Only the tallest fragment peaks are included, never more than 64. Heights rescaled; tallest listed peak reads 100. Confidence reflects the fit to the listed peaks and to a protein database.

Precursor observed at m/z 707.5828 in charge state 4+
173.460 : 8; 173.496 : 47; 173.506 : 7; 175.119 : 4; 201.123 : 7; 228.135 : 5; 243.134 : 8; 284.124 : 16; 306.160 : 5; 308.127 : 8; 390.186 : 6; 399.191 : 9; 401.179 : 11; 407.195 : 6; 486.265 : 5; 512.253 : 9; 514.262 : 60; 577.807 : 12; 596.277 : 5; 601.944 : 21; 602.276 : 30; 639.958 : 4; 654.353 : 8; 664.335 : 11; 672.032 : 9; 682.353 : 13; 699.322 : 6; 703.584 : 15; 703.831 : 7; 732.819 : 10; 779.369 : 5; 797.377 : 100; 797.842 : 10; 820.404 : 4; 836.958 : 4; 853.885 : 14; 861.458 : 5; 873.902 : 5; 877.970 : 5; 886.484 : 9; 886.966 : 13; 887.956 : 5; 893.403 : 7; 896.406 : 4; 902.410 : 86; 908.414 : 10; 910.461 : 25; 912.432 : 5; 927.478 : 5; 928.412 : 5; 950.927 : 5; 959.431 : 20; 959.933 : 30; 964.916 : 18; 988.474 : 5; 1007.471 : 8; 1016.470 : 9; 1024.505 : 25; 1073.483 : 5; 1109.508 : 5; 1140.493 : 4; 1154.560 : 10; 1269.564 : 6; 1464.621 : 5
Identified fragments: none made
Proposed peptide: not identified

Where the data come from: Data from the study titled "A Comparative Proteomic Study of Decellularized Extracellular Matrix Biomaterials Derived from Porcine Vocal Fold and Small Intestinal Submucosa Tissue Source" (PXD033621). Taxon: Sus scrofa. Experimental condition: material: vocal fold; treatment: native (not decellularized). Digested with trypsin. The measurements were made on Orbitrap Fusion.